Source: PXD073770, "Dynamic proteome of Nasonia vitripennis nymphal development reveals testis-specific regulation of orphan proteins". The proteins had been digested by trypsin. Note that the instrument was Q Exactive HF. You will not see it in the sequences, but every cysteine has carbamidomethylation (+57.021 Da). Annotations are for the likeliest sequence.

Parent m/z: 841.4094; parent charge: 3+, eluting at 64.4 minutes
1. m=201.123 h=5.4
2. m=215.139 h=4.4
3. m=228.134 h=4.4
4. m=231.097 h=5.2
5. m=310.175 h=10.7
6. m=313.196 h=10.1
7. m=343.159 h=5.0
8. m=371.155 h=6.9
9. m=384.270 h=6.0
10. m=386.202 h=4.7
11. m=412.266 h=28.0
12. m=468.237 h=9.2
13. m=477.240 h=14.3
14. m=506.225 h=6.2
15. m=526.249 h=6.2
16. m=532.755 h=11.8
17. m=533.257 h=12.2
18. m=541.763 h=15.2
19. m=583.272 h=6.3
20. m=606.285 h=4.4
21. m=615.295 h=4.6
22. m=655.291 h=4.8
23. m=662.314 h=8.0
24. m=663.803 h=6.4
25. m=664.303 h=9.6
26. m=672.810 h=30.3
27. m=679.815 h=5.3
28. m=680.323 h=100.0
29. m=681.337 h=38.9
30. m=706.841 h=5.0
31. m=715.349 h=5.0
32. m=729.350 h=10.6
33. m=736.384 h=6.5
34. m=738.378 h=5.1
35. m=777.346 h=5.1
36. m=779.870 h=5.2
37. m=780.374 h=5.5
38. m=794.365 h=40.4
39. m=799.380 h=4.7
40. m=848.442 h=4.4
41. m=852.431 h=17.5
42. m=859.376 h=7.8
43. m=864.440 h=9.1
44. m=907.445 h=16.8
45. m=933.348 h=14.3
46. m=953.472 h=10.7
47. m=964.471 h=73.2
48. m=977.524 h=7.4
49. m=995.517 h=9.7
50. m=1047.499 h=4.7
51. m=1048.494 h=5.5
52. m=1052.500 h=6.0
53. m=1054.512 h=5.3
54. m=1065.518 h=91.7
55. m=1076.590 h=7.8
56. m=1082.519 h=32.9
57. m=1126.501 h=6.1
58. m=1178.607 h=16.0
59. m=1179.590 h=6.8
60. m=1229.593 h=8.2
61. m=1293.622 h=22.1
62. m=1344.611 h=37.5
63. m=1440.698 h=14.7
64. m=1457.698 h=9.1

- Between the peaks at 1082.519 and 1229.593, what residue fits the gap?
  Observed difference: 147.074. Matching residue: phenylalanine (F). Residue mass: 147.068.

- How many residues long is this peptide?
  Its length is 24 residues.

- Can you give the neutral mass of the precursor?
  Multiplying (m/z − 1.00728) by 3 gives a neutral mass of 2521.206 Da.

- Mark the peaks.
  y6 = 680.32, y10 = 1065.52, y9 = 964.47, y7 = 794.37, b13 = 1344.61, b11 = 1082.52, b13^2 = 672.81, b4 = 412.27, y12 = 1293.62, b9 = 852.43, y8 = 907.45, y11 = 1178.61, b11^2 = 541.76, y13 = 1440.70, b10^2 = 477.24, y10^2 = 533.26, b11-H2O^2 = 532.76, b10 = 953.47, y2 = 310.18, b14^2 = 729.35, b3 = 313.20, b13-NH3^2 = 664.30, b10-H2O^2 = 468.24, b14 = 1457.70, b12 = 1229.59, y6-H2O = 662.31, internal PGSE = 371.16, b13-H2O^2 = 663.80, y5 = 583.27, y4 = 526.25, a4 = 384.27, y10-NH3 = 1048.49, b15^2 M+1 = 780.37, internal TE = 231.10, b15^2 = 779.87, b8 = 738.38, y7-NH3 = 777.35, internal TGLN = 386.20, b16-H2O^2 = 799.38, y10-H2O = 1047.50, b12^2 = 615.30, internal LN = 228.13, internal IT = 215.14, b12-H2O^2 = 606.29

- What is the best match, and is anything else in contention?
  VGRVPGDGNTEFDITGLNPGSEYK
Confidence: 99%